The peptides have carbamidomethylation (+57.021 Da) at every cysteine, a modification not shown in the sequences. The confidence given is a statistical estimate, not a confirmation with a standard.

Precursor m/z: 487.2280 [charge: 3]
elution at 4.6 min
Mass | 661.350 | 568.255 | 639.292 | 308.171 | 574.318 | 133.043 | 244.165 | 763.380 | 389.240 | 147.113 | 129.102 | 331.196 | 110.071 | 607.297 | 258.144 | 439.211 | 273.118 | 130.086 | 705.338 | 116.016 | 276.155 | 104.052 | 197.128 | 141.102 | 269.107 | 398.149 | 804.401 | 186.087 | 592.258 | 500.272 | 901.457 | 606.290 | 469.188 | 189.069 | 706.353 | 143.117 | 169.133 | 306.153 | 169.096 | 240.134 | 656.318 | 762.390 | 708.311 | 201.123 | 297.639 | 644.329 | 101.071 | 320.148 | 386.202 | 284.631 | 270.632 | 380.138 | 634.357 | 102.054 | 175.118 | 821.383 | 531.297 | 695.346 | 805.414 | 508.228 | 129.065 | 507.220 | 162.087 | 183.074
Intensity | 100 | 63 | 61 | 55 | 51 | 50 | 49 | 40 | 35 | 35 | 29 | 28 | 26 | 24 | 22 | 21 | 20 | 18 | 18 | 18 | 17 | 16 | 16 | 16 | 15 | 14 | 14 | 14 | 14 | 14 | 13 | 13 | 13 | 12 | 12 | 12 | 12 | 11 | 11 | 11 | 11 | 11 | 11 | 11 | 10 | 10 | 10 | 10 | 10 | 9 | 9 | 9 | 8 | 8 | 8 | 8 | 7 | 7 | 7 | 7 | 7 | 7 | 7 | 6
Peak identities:
147.113	y1
276.155	y2
389.240	y3
574.318	y5
661.350	y6
821.383	y7
308.171	b3
439.211	b4
568.255	b5
284.631	b5++
639.292	b6
320.148	b6++
129.102	y1-H2O
130.086	y1-NH3
258.144	y2-H2O
500.272	y4-NH3
644.329	y6-NH3
143.117	a2
186.087	int(GQ)
269.107	int(HM)
273.118	int(SGQ)
380.138	int(HME-H2O)
386.202	int(SGQL)
398.149	int(HME)
469.188	int(HMEA)
101.071	Imm-Q
102.054	Imm-E
104.052	Imm-M
110.071	Imm-H
133.043	Imm-C(cam)
Putative IDs:
1. AVHMEACSGQLEK (99%)
Calculated monoisotopic mass: 1458.6595 Da; Matched intensity: 63%; Bonds covered: 9 of 12; Observed mass: 1458.662 Da

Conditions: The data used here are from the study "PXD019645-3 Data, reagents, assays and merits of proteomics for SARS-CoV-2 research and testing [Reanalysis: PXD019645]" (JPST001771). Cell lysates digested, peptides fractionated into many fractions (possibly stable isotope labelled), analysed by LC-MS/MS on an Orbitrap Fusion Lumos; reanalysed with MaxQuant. Experimental condition: material: cells. Proteins were proteolysed with trypsin. MS instrument: Orbitrap Fusion Lumos.